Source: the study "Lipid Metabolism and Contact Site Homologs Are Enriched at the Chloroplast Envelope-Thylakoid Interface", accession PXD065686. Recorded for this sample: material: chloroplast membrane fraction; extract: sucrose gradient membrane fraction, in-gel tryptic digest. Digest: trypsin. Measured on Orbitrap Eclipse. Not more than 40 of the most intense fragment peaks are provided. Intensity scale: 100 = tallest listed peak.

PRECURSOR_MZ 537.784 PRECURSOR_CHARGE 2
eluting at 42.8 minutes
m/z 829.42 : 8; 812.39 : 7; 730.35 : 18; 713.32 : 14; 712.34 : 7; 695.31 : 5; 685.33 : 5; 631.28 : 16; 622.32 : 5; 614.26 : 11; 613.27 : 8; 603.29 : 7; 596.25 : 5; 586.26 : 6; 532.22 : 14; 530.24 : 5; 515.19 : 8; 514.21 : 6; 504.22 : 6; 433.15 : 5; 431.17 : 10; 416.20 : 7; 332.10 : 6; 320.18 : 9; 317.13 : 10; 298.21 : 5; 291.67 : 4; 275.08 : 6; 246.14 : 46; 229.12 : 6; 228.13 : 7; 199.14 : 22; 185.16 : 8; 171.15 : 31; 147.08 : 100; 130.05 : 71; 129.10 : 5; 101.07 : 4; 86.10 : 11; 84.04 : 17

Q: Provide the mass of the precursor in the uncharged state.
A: In daltons, 1073.553, from (m/z − 1.00728) × 2.

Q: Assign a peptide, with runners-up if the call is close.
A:
* VVVTNC(cam)GVVQ	99%

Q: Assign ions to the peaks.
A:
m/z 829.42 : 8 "b8"; 812.39 : 7 "b8-NH3"; 730.35 : 18 "b7"; 713.32 : 14 "b7-NH3"; 712.34 : 7 "b7-H2O"; 695.31 : 5 "unknown"; 685.33 : 5 "unknown"; 631.28 : 16 "unknown"; 622.32 : 5 "unknown"; 614.26 : 11 "unknown"; 613.27 : 8 "unknown"; 603.29 : 7 "unknown"; 596.25 : 5 "unknown"; 586.26 : 6 "unknown"; 532.22 : 14 "unknown"; 530.24 : 5 "unknown"; 515.19 : 8 "unknown"; 514.21 : 6 "unknown"; 504.22 : 6 "unknown"; 433.15 : 5 "internal-TNC(cam)G"; 431.17 : 10 "internal-NC(cam)GV"; 416.20 : 7 "internal-C(cam)GVV"; 332.10 : 6 "internal-NC(cam)G"; 320.18 : 9 "unknown"; 317.13 : 10 "internal-C(cam)GV"; 298.21 : 5 "b3"; 291.67 : 4 "unknown"; 275.08 : 6 "internal-NC(cam)"; 246.14 : 46 "y2"; 229.12 : 6 "y2-NH3"; 228.13 : 7 "y2-H2O"; 199.14 : 22 "b2"; 185.16 : 8 "unknown"; 171.15 : 31 "a2"; 147.08 : 100 "y1"; 130.05 : 71 "y1-NH3"; 129.10 : 5 "unknown"; 101.07 : 4 "imm Q"; 86.10 : 11 "unknown"; 84.04 : 17 "imm Q-NH3"